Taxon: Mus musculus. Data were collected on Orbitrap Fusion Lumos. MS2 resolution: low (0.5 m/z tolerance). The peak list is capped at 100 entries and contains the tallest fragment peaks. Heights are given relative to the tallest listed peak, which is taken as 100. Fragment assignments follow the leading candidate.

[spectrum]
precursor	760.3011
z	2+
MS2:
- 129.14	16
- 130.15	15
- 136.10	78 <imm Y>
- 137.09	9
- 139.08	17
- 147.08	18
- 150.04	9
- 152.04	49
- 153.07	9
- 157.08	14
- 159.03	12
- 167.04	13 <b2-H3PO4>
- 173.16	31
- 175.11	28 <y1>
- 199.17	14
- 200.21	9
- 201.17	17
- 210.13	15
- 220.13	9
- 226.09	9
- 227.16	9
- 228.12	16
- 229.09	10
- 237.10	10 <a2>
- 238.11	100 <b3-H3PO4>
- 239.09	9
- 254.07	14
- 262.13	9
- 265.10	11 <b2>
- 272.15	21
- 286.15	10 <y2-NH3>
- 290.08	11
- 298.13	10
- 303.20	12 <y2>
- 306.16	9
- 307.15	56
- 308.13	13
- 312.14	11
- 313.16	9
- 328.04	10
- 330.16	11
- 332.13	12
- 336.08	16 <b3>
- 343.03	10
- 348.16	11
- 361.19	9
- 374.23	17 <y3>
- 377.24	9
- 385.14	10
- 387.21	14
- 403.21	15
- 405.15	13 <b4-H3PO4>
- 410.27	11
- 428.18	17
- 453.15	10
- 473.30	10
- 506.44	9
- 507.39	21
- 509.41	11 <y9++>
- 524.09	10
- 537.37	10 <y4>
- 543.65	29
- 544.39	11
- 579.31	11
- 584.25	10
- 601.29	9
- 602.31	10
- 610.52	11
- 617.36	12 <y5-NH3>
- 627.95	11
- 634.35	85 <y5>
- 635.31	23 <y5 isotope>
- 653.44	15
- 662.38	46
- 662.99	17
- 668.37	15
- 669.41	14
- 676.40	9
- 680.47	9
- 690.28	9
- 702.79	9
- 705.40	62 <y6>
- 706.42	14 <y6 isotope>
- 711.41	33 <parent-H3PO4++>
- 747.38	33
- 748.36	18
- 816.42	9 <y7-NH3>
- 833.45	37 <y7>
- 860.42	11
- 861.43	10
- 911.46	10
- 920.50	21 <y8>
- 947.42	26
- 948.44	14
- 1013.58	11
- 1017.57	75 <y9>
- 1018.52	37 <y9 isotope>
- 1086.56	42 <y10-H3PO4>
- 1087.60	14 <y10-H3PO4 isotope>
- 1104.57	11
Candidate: S(ph)PAS(ph)PSQAPYAQR, probability 99%
Elemental formula: C58H92N18O26P2
Monoisotopic mass: 1518.5905 Da
Bonds covered: 11 of 12
Protein: Cytoplasmic polyadenylation element-binding protein 3 (Cpeb3, Q7TN99)
Order not fixed by the main ion series: S1-P2